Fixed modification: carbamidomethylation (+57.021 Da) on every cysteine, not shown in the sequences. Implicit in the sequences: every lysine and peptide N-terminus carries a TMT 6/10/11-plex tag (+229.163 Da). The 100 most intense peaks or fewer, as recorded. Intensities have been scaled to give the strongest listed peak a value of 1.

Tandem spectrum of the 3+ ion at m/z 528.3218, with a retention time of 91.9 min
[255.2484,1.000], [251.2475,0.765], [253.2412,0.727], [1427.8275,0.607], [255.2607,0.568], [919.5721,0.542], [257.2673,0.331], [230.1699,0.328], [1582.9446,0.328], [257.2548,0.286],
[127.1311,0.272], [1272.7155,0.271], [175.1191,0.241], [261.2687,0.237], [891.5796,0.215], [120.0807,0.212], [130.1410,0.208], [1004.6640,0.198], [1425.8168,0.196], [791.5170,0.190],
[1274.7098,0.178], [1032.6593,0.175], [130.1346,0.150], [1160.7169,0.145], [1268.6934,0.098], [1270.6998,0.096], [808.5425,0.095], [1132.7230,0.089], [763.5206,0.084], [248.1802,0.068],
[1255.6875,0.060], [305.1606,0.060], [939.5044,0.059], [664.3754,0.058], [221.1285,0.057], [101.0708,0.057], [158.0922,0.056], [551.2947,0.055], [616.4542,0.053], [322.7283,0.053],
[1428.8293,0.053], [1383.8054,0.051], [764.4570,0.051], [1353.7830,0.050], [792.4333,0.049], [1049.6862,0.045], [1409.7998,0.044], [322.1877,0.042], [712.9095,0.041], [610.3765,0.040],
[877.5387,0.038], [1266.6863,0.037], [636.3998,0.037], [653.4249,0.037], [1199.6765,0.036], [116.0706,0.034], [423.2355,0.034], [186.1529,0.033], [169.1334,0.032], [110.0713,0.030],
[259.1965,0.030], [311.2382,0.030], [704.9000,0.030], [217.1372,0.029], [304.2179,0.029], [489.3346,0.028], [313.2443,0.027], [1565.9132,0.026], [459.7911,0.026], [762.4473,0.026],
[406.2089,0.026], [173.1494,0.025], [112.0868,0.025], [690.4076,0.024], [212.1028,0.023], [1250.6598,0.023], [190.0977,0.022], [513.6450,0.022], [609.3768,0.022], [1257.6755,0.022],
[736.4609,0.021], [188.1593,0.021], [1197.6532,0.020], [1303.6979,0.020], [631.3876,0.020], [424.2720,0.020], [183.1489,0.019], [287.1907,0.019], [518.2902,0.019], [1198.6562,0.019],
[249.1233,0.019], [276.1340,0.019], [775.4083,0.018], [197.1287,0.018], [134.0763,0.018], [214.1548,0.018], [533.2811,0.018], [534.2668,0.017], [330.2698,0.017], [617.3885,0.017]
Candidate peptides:
1. GKFQIQTFR, probability 99%
Mods: only the fixed ones; Precursor error: +2.4 ppm; Matched intensity: 37%; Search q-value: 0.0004; Protein match: Phosphatidylethanolamine binding protein 1 (A0A3Q2D9X0); Species: Cyprinodon variegatus; Neutral mass: 1581.944 Da; Order taken from the database: none
Explained peaks: 101.07 -> imm. Q, 112.09 -> imm. R-NH3, 120.08 -> imm. F, 127.13 -> tag reporter, 130.13 -> tag reporter, 130.14 -> tag reporter, 158.09 -> y1-NH3, 175.12 -> y1, 230.17 -> whole tag, 259.20 -> a1, 287.19 -> b1, 305.16 -> y2-NH3, 322.19 -> y2, 322.73 -> b2++, 406.21 -> y3-NH3, 423.24 -> y3, 533.28 -> y4-H2O, 534.27 -> y4-NH3, 551.29 -> y4, 616.45 -> a2, 631.39 -> b7++, 664.38 -> y5, 763.52 -> a3, 775.41 -> y6-NH3, 791.52 -> b3, 792.43 -> y6, 891.58 -> a4, 919.57 -> b4, 939.50 -> y7, 1004.66 -> a5, 1032.66 -> b5, 1132.72 -> a6, 1160.72 -> b6, 1582.94 -> p

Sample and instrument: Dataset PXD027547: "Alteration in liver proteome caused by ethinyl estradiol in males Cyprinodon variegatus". Sample organism: Cyprinodon variegatus. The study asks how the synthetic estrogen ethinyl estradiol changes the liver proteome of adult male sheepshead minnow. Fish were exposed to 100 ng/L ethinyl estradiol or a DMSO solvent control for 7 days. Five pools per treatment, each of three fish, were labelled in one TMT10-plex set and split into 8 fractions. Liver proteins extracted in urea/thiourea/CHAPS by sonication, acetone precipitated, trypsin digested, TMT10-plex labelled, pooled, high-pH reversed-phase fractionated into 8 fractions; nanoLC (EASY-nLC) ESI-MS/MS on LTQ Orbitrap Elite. Sample details: run type: fraction series; material: liver; sex: male; TMT mix: 5 ethinyl estradiol 100 ng/L pools and 5 solvent control (DMSO) pools; time: 7 days exposure. The digest was prepared with trypsin. Data were collected on LTQ Orbitrap Elite.